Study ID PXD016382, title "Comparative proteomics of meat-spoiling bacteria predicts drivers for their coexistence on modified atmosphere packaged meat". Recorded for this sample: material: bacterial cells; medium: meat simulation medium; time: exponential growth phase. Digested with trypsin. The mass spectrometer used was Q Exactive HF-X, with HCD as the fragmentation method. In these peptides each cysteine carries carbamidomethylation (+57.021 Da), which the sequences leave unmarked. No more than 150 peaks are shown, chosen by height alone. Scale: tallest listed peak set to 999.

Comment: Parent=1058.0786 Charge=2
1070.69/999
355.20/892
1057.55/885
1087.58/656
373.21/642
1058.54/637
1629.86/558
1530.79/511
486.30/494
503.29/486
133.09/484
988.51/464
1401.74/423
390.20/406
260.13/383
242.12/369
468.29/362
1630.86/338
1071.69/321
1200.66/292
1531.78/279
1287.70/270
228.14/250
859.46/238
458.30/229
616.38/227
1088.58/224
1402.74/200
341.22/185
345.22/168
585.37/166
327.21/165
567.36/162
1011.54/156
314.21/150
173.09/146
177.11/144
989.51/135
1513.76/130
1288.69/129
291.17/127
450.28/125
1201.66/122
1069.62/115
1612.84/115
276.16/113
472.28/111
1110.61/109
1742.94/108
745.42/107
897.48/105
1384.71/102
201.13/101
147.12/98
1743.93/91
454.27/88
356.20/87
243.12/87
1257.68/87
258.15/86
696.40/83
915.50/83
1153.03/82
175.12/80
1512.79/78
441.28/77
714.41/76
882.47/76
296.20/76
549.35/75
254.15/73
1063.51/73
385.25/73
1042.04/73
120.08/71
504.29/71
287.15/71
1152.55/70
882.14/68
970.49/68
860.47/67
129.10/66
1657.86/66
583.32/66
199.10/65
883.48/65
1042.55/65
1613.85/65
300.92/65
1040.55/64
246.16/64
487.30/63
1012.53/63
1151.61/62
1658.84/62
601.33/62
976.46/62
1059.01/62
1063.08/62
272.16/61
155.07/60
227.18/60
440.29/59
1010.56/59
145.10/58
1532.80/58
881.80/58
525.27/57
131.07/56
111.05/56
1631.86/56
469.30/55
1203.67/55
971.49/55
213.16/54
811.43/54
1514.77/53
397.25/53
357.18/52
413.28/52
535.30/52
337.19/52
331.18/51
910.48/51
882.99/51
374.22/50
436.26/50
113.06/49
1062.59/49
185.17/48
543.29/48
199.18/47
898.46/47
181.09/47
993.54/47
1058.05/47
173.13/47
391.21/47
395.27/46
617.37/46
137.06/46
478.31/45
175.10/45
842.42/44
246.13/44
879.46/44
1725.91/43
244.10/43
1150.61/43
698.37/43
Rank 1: TASLIVENSIVENEILNEK
Conf.: very strong
Alternative assignments: none found
Mods: none
Chemical formula: C91H155N23O34
Error: +15.1 ppm
Intensity explained: 61%
Cleavages seen: 17 of 18
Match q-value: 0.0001
Neutral mass: 2114.143 Da
Order not shown by the fragments: T1-A2
Marked peaks:
y1 147.12
y2 276.16
y3 390.20
y4 503.29
y5 616.38
y6 745.42
y7 859.46
y8 988.51
y9 1087.58
y10 1200.66
y11 1287.70
y12 1401.74
y13 1530.79
y14 1629.86
y15 1742.94
b2 173.09
b3 260.13
b4 373.21
b5 486.30
b6 585.37
b7 714.41
b9 915.50
y1-H2O 129.10
y2-H2O 258.15
y8-H2O 970.49
y12-NH3 1384.71
y13-H2O 1512.79
y13-NH3 1513.76
y15-NH3 1725.91
b3-H2O 242.12
b4-H2O 355.20
b5-H2O 468.29
b6-H2O 567.36
b7-H2O 696.40
b8-NH3 811.43
b9-H2O 897.48
b9-NH3 898.46
b10-H2O 1010.56
b10-NH3 1011.54
a2 145.10
a4 345.22
a5 458.30
int. SL-CO 173.13
int. IV-CO 185.17
int. LI-CO 199.18
int. SL 201.13
int. IV 213.16
int. LI 227.18
int. LN 228.14
int. EN 244.10
int. ASL-H2O 254.15
int. ASL 272.16
int. SLI-H2O 296.20
int. SLI 314.21
int. ILN 341.22
int. NEI 357.18
int. ASLI 385.25
int. SLIV 413.28
b4-H2O 13C 356.20
b4 13C 374.22
y3 13C 391.21
b5-H2O 13C 469.30
b5 13C 487.30
y4 13C 504.29
y7 13C 860.47
y8 13C 989.51
y9 13C 1088.58
y10 13C 1201.66
y11 13C 1288.69
y12 13C 1402.74
y13-NH3 13C 1514.77
y14 13C 1630.86
y14 13C2 1631.86